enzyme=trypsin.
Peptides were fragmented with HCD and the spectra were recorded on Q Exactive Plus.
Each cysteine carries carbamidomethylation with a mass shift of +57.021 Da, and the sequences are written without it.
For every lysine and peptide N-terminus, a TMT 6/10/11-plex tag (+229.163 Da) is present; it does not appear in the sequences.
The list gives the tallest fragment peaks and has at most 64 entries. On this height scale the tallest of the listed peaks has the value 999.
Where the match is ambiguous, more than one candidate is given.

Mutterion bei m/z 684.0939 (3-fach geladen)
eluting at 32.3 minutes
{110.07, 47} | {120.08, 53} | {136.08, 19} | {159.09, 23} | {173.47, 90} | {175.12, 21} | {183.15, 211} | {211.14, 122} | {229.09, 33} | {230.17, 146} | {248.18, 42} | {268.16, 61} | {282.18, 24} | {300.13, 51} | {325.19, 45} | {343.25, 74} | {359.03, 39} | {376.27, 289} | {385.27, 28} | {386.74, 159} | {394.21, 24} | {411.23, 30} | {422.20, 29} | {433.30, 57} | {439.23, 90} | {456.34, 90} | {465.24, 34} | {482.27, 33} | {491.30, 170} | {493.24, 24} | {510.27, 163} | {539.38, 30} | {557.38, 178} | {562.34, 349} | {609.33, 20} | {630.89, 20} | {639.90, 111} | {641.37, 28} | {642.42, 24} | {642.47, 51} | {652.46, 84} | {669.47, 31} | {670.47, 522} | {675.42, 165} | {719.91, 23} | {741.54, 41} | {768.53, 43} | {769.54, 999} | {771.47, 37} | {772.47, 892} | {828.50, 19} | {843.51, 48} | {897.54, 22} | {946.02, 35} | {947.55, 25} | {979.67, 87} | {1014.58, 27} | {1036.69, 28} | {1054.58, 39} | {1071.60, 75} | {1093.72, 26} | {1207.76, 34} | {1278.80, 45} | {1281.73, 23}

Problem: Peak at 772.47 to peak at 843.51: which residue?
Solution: The gap comes to 71.04. The residue that fits is alanine (A), residue mass 71.04.

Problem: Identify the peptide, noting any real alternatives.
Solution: LITIVPIGGNAPLADK, 99%

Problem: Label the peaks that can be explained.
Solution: 376.27 y1, 491.30 y2, 562.34 y3, 675.42 y4, 772.47 y5, 386.74 y5²⁺, 843.51 y6, 1014.58 y8, 1071.60 y9, 1281.73 y11, 641.37 y11²⁺, 343.25 b1, 456.34 b2, 557.38 b3, 670.47 b4, 769.54 b5, 979.67 b7, 1036.69 b8, 1093.72 b9, 1207.76 b10, 1278.80 b11, 1054.58 y9-NH3, 539.38 b3-H2O, 652.46 b4-H2O, 642.47 a4, 741.54 a5, 183.15 internal PI-CO, 211.14 internal PI, 229.09 internal GGN, 268.16 internal PIG, 282.18 internal APL, 300.13 internal GGNA, 325.19 internal PIGG, 439.23 internal PIGGN, 510.27 internal PIGGNA, 230.17 whole tag

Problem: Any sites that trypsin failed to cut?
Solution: No.

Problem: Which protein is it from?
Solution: FAD-binding PCMH-type domain-containing protein (CTHT_0069200, G0SH96, Chaetomium thermophilum), residues 503 to 518.

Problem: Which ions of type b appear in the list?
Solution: b1, b2, b3, b4, b5, b7, b8, b9, b10 and b11.

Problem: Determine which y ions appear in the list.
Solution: y1, y2, y3, y4, y5, y6, y8, y9 and y11.